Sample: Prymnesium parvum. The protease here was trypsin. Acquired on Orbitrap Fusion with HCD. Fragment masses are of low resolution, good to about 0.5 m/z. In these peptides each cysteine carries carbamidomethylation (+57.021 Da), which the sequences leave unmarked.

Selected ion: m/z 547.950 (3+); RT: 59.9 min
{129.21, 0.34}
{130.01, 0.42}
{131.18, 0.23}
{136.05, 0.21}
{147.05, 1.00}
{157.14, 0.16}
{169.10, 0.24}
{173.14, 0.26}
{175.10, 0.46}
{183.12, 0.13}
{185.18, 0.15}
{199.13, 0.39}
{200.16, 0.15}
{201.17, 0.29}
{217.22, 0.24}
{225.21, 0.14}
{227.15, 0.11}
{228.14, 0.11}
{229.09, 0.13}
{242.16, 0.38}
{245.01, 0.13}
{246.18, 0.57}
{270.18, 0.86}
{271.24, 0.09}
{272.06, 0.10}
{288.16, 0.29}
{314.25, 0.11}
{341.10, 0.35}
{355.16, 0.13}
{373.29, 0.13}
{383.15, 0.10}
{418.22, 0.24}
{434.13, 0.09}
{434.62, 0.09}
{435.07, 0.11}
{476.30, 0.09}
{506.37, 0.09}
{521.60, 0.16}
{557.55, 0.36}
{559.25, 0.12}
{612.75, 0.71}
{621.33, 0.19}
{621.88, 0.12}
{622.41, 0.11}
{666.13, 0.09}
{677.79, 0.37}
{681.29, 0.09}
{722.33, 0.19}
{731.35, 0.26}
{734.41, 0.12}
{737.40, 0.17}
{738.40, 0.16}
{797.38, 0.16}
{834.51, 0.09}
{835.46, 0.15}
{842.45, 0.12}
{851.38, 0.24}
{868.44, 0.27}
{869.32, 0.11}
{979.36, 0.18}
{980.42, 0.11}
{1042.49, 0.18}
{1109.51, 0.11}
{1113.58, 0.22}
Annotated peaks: 246.18 -> y2 +VK; 559.25 -> y5 +ALE; 731.35 -> y7 +GD; 868.44 -> y8 +H; 435.07 -> y8++; 1042.49 -> y10 +SS; 1113.58 -> y11 +A; 557.55 -> y11++; 621.33 -> y12++ +Q; 677.79 -> y13++ +L; 734.41 -> y14++ +L; 175.10 -> b2 +SS; 288.16 -> b3 +L; 228.14 -> y2-H2O; 851.38 -> y8-NH3; 270.18 -> b3-H2O; 373.29 -> a4; 147.05 -> y1 or a2; 869.32 -> y8 13C
Proposed peptide: SSLLQASSHGDALEVK - confident, 99%
Chemical formula: C69H116N20O26
Calculated monoisotopic mass: 1640.8370 Da
Share of listed intensity explained: 42%
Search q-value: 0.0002
From protein: PDZ domain-containing protein (AB1Y20_016104, A0AB34K2N4)
Position in protein: 201-216
Organism: Prymnesium parvum